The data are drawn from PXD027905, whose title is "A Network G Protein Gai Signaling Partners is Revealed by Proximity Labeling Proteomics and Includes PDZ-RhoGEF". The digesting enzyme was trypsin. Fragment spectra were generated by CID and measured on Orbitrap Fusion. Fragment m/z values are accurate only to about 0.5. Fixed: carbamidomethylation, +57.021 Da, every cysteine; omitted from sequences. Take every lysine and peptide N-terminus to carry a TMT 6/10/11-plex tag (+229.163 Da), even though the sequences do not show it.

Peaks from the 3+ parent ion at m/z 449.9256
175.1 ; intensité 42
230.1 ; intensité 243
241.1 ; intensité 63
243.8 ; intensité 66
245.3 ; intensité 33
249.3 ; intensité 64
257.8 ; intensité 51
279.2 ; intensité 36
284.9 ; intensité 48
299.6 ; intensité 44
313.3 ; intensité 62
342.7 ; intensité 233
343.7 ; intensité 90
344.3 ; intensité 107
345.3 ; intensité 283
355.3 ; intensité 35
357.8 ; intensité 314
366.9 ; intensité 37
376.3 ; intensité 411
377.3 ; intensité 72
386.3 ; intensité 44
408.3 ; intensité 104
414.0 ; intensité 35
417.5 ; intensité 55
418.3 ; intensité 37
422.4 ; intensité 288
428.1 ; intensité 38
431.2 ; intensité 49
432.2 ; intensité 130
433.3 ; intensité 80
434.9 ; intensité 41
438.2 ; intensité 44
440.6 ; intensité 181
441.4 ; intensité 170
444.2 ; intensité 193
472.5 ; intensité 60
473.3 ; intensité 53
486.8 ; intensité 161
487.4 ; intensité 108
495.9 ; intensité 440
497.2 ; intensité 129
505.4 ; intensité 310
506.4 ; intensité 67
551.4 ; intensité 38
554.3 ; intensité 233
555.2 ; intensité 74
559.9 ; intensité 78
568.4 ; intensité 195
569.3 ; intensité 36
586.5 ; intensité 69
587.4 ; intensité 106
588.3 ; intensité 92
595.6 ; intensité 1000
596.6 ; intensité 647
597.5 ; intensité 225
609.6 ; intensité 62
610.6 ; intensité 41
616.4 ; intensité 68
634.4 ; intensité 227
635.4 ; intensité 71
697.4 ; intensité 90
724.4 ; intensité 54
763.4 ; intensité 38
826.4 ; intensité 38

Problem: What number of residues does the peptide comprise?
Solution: It has 7 residues.

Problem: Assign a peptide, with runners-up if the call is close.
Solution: RQAEEEK [firm, 99%]

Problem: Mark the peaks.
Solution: 357.8 = b4(2+), 376.3 = y1, 377.3 = y1 M+1, 386.3 = b1, 422.4 = b5(2+), 444.2 = prec-H2O(3+), 486.8 = b6(2+), 505.4 = y2, 506.4 = y2 M+1, 568.4 = b3-NH3, 569.3 = b3-NH3 M+1, 616.4 = y3-H2O, 634.4 = y3, 635.4 = y3 M+1, 763.4 = y4

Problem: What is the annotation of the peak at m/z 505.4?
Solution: The ion observed at m/z 505.4 is y2. It represents the last 2 residues (EK), charge 1+.

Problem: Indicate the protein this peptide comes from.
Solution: Ubiquitin carboxyl-terminal hydrolase 5 (USP5, P45974), residues 510 to 516.